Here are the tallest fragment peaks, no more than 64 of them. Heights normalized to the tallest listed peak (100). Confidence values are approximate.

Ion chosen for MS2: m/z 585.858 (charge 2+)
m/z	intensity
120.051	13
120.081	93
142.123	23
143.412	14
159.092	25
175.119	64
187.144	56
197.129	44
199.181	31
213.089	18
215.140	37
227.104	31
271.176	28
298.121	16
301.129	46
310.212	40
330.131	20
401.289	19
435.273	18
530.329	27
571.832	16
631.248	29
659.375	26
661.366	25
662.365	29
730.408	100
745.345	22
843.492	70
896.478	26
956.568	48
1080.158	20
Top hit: LTIIAEELLR
Estimated confidence: firm
Explained intensity: 54%; Organism: Proteus mirabilis; Observed mass: 1169.701 Da
Labelled peaks:
y1+ 175.119
y3+ 401.289
y4+ 530.329
y5+ 659.375
y6+ 730.408
y7+ 843.492
y8+ 956.568
b2+ 215.140
y2-NH3+ 271.176
b2-H2O+ 197.129
b3-H2O+ 310.212
a2+ 187.144
internal-AEE 330.131

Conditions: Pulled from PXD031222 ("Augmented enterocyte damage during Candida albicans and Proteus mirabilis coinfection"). Species listed for the study: Candida albicans and Proteus mirabilis HI4320. The sample: strain: HI4320; medium: KBM cell culture medium; treatment: none (unconditioned medium); time: 5 h. Protease: trypsin. MS used: Q Exactive HF.